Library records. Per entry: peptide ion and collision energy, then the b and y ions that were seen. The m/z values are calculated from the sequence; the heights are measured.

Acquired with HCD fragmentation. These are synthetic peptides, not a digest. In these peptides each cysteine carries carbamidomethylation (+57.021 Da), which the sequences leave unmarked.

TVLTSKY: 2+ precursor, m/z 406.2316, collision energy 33
201.123=100 (b2)
611.340=93 (y5)
310.176=92 (y2)
397.208=74 (y3)
498.256=70 (y4)
182.081=19 (y1)
710.408=4 (y6)
314.207=3 (b3)
306.174=2 (y5++)

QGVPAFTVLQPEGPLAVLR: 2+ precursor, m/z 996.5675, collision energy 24
951.562=100 (y9)
854.509=59 (y8)
285.156=37 (b3)
1079.621=26 (y10)
1192.705=24 (y11)
1041.573=19 (b10)
1707.979=18 (y16)
1392.821=11 (y13)
913.514=9 (b9)
600.314=8 (b6)
800.430=8 (b8)
1291.773=8 (y12)
186.087=7 (b2)
725.467=7 (y7)
701.362=5 (b7)
1539.889=5 (y14)
175.119=4 (y1)
288.203=4 (y2)
387.271=4 (y3)
453.246=4 (b5)
668.445=3 (y6)
904.027=3 (y17++)
458.309=2 (y4)
646.390=1 (y12++)
1610.927=1 (y15)

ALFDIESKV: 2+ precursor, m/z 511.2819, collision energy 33
837.435=100 (y7)
185.128=60 (b2)
690.367=60 (y6)
333.213=45 (y3)
575.340=40 (y5)
246.181=31 (y2)
462.256=25 (y4)
118.086=6 (y1)
447.224=6 (b4)
419.221=5 (y7++)
332.197=4 (b3)
950.519=4 (y8)
689.350=2 (b6)

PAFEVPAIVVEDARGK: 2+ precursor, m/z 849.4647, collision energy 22
1154.653=100 (y11)
544.277=85 (b5)
445.208=23 (b4)
765.420=14 (y14++)
873.479=11 (y8)
774.410=10 (y7)
825.451=8 (b8)
431.272=7 (y4)
675.342=7 (y6)
1267.657=7 (b12)
924.519=6 (b9)
1253.721=6 (y12)
316.166=4 (b3)
546.299=4 (y5)
691.886=4 (y13++)
712.366=2 (b7)
747.901=2 (b14++)
1023.587=2 (b10)
169.097=1 (b2)
800.938=1 (y15++)

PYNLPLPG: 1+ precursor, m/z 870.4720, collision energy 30
375.166=100 (b3)
173.092=39 (y2)
488.250=31 (b4)
585.303=20 (b5)
261.123=18 (b2)
383.229=11 (y4)
698.387=11 (b6)
496.313=3 (y5)

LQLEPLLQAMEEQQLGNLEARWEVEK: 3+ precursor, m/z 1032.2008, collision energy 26
1306.163=100 (y22++)
242.150=70 (b2)
1427.226=30 (y24++)
355.234=26 (b3)
484.277=21 (b4)
1370.684=16 (y23++)
1080.523=14 (y18++)
1144.552=12 (y19++)
1201.094=9 (y20++)
1330.675=5 (y11)
147.113=4 (y1)
1045.005=4 (y17++)
1257.636=4 (y21++)
276.155=3 (y2)
375.224=3 (y3)
581.329=3 (b5)
690.346=3 (y5)
807.497=3 (b7)
917.484=3 (y7)
979.484=3 (y16++)
1046.526=3 (y8)
1410.224=3 (b24++)
694.413=1 (b6)
1159.611=1 (y9)
1273.654=1 (y10)
1443.759=1 (y12)
1571.818=1 (y13)

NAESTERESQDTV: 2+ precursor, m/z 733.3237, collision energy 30
186.087=100 (b2)
1151.517=88 (y10)
315.130=62 (b3)
219.134=50 (y2)
1280.560=50 (y11)
1247.513=45 (b11)
1132.487=41 (b10)
1064.485=30 (y9)
674.784=22 (b12++)
1004.428=22 (b9)
917.396=19 (b8)
788.353=16 (b7)
963.438=16 (y8)
624.260=14 (b11++)
834.395=14 (y7)
402.162=12 (b4)
118.086=8 (y1)
462.219=8 (y4)

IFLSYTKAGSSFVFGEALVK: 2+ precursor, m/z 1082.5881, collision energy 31
261.160=100 (b2)
1311.694=61 (y13)
1240.657=56 (y12)
246.181=34 (y2)
430.302=32 (y4)
763.435=32 (y7)
924.519=32 (b8)
1439.789=26 (y14)
374.244=24 (b3)
147.113=23 (y1)
616.366=21 (y6)
952.512=20 (y18++)
1540.837=19 (y15)
359.265=16 (y3)
461.276=15 (b4)
853.482=15 (b7)
720.398=14 (y14++)
1183.636=14 (y11)
1401.741=14 (b13)
852.454=13 (y16++)
1096.604=13 (y10)
862.503=12 (y8)
895.970=12 (y17++)
1009.572=7 (y9)
624.339=6 (b5)
559.345=5 (y5)
651.840=5 (b12++)
701.374=5 (b13++)
867.940=5 (b16++)
981.540=5 (b9)
725.387=4 (b6)
770.922=4 (y15++)

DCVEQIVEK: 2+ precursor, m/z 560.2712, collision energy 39
276.065=100 (b2)
375.224=64 (y3)
147.113=52 (y1)
745.409=46 (y6)
276.155=45 (y2)
844.477=30 (y7)
488.308=28 (y4)
616.366=15 (y5)
375.133=12 (b3)
504.176=6 (b4)
632.234=1 (b5)

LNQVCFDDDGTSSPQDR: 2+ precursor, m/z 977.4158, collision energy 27
1499.570=100 (y13)
356.193=76 (b3)
515.257=62 (y4)
1339.540=44 (y12)
1192.471=40 (y11)
847.390=32 (y8)
1598.639=31 (y14)
455.261=30 (b4)
602.289=26 (y5)
1077.444=25 (y10)
228.134=23 (b2)
689.321=23 (y6)
962.417=18 (y9)
863.852=12 (y15++)
175.119=11 (y1)
615.292=8 (b5)
790.369=8 (y7)
290.146=6 (y2)
750.289=5 (y13++)
762.360=5 (b6)
877.387=5 (b7)
920.874=5 (y16++)
1107.441=4 (b9)
992.414=3 (b8)
1265.510=3 (b11)
1726.697=3 (y15)
418.204=2 (y3)
799.823=2 (y14++)
1439.574=2 (b13)

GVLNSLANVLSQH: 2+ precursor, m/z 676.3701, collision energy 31
768.400=100 (y7)
371.167=72 (y3)
156.077=58 (y1)
484.251=52 (y4)
968.516=48 (y9)
697.363=47 (y6)
1082.559=42 (y10)
881.484=38 (y8)
270.181=30 (b3)
157.097=28 (b2)
583.320=20 (y5)
284.135=11 (y2)
471.256=11 (b5)
1195.643=9 (y11)
384.224=8 (b4)
584.340=8 (b6)
598.325=6 (y11++)
868.489=4 (b9)
655.377=3 (b7)

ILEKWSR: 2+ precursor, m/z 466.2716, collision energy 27
705.368=100 (y5)
409.730=57 (y6++)
576.325=33 (y4)
818.452=31 (y6)
227.175=27 (b2)
448.230=26 (y3)
353.188=12 (y5++)
262.151=6 (y2)
175.119=5 (y1)
288.666=5 (y4++)
356.218=4 (b3)